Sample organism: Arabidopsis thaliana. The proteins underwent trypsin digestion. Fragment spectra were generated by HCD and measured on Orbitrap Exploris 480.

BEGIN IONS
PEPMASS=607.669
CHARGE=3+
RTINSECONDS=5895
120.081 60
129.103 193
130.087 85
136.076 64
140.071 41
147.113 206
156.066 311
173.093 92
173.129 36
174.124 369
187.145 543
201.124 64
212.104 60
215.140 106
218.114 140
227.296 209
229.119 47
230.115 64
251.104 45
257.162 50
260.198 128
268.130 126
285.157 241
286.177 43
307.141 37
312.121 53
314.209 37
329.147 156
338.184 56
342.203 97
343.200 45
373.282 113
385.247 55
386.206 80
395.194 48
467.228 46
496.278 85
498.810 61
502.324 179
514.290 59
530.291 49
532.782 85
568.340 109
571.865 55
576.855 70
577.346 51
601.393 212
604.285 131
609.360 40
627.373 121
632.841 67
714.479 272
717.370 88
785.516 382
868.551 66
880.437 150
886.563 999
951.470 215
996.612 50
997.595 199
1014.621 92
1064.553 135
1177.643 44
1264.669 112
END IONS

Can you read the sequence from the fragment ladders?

Since the precursor at m/z 607.669 has charge 3+, its neutral mass is 1819.985 Da.

In the y series, reading runs from the C-terminus and begins at water plus a proton (19.018):
y2 338.184: +319.166 = maybe R + Y; order not shown
y3 467.228: +129.044 = E
y4 604.285: +137.057 = H
y5 717.370: +113.085 = L/I
y6 880.437: +163.067 = Y
y7 951.470: +71.033 = A
y8 1064.553: +113.083 = L/I
y9 1177.643: +113.090 = L/I
y10 1264.669: +87.026 = S
Last y -> MH+ (whole peptide): 556.32 = a gap that this step does not resolve

b series from the N-terminal end, starting value H+ (1.007):
b2 215.140: +214.133 = maybe L/I + T; order not shown
b3 343.200: +128.060 = Q

Between the cleavages of b 343.200 and y 1264.669, by the precursor mass: 214.13 = maybe L/I + T; order not shown

So far the sequence reads [214.133 Da]Q[214.13 Da]SLLAYLHE[319.166 Da], with masses in place of the unread parts. I and L are not distinguished.

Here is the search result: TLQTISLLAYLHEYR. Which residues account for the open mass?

TL weighs 214.132, for the gap of 214.133.
TI weighs 214.132, for the gap of 214.13.
YR weighs 319.164, for the gap of 319.166.
The peptide's calculated mass is 1819.983 Da.

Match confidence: confident
Annotation:
a2: 187.145
y7: 951.470
y6: 880.437
y8: 1064.553
y4: 604.285
y10: 1264.669
b2: 215.140
y5: 717.370
y8++: 532.782
y10++: 632.841
imm Y: 136.076
y2: 338.184
internal SLLA: 385.247
y3: 467.228
b3: 343.200
y9: 1177.643
internal ISL: 314.209